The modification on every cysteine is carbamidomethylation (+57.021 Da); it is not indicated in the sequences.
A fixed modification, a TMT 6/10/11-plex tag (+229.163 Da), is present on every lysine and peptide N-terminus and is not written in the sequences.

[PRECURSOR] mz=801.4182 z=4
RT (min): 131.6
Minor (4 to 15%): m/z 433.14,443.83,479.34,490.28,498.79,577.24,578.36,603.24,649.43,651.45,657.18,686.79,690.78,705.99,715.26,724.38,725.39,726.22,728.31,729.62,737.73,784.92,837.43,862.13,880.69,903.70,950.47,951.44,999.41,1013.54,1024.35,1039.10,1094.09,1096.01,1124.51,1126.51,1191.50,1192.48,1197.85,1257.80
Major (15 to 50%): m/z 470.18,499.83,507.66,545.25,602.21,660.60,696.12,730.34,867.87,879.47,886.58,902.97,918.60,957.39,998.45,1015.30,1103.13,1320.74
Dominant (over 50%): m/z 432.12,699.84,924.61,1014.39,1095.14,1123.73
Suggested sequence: GPSGEAGTAGP(ox)P(ox)GTP(ox)GPQGLLGAP(ox)GILGLP(ox)GSR
Posterior probability: 35%
Could also be: another sequence or form, 65%
Observed mass: 3201.644 Da
Peak assignments:
- y4+, 432.12
- y4+ iso1, 433.14
- y10++, 499.83
- y5+, 545.25
- y6+, 602.21
- y6+ iso1, 603.24
- b5+, 657.18
- b14++, 699.84
- y7+, 715.26
- b6+, 728.31
- b16++, 784.92
- y18-H2O++, 837.43
- y19++, 902.97
- b9+, 957.39
- y10+, 998.45
- y10+ iso1, 999.41
- b10+, 1014.39
- b10+ iso1, 1015.30
- b21++, 1039.10
- b23-H2O++, 1094.09
- y23++, 1095.14
- b23++, 1103.13
- y24++, 1123.73
- y12+, 1126.51
- b28-H2O++, 1320.74

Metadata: The material is from Homo sapiens. Proteolysis was carried out with trypsin. Acquisition: CID on Orbitrap Fusion. Fragment tolerance: 0.5 m/z.